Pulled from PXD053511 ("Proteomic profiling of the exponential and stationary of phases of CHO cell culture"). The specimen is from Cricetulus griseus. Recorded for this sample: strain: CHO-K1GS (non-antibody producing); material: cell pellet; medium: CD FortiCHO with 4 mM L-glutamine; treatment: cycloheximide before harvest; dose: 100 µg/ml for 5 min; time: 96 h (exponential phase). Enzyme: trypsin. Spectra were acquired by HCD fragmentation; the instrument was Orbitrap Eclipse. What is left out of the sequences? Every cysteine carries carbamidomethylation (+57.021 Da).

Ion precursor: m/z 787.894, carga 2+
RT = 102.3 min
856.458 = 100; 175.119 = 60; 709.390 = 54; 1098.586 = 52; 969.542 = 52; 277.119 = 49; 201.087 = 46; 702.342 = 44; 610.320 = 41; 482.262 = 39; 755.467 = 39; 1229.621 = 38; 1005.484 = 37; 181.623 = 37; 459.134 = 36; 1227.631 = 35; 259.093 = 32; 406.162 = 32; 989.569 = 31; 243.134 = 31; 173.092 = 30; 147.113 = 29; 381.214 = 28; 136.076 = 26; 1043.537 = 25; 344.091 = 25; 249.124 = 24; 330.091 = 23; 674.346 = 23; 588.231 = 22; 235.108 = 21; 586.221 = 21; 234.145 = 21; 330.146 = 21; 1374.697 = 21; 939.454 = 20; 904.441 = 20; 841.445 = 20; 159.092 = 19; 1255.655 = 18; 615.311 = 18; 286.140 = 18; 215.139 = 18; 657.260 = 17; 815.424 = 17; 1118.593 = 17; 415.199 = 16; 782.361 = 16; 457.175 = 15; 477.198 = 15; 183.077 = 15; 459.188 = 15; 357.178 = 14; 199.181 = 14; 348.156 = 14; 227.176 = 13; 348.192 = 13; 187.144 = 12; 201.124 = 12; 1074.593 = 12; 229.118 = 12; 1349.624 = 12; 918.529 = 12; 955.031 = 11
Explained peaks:
| m/z | ion |
|---|---|
| 147.113 | y1 +K |
| 234.145 | y2 +S |
| 381.214 | y3 +F |
| 482.262 | y4 +T |
| 610.320 | y5 +Q |
| 709.390 | y6 +V |
| 856.458 | y7 +F |
| 969.542 | y8 +L |
| 1098.586 | y9 +E |
| 1227.631 | y10 +E |
| 1374.697 | y11 +F |
| 201.087 | b2 +EA |
| 348.156 | b3 +F |
| 477.198 | b4 +E |
| 183.077 | b2-H2O |
| 330.146 | b3-H2O |
| 459.188 | b4-H2O |
| 588.231 | b5-H2O |
| 173.092 | a2 |
| 406.162 | internal FEE |
Potential peptides:
1. EAFEELFVQTFSK - very strong, 99%
Formula: C74H107N15O23
Monoisotopic mass: 1573.7664 Da
Matched intensity: 40%
Bond coverage: 11 of 12
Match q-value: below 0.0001